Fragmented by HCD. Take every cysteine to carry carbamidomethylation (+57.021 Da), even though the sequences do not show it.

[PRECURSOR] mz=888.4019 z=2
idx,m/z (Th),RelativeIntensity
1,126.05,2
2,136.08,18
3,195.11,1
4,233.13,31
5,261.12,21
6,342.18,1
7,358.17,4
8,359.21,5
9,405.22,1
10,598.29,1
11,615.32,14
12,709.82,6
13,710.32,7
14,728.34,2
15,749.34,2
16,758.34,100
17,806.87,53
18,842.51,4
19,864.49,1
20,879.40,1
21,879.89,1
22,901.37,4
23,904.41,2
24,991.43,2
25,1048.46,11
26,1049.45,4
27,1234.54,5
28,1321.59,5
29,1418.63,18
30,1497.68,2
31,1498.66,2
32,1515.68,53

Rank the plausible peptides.
1. YPPPSWGSSSDQQPSR (99%)

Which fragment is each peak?
y14++ at 758.34; y14 at 1515.68; y15++ at 806.87; a2 at 233.13; b2 at 261.12; y13 at 1418.63; imm Y at 136.08; y5 at 615.32; y10 at 1048.46; b6-H2O at 710.32; y13++ at 709.82; y3 at 359.21; y12 at 1321.59; y11 at 1234.54; b3 at 358.17; y14-H2O++ at 749.34; y8 at 904.41; y9 at 991.43; y14-NH3 at 1498.66; b6 at 728.34; y14-H2O at 1497.68; parent-NH3++ at 879.89; y3-NH3 at 342.18; parent-H2O++ at 879.40; y5-NH3 at 598.29; int PP at 195.11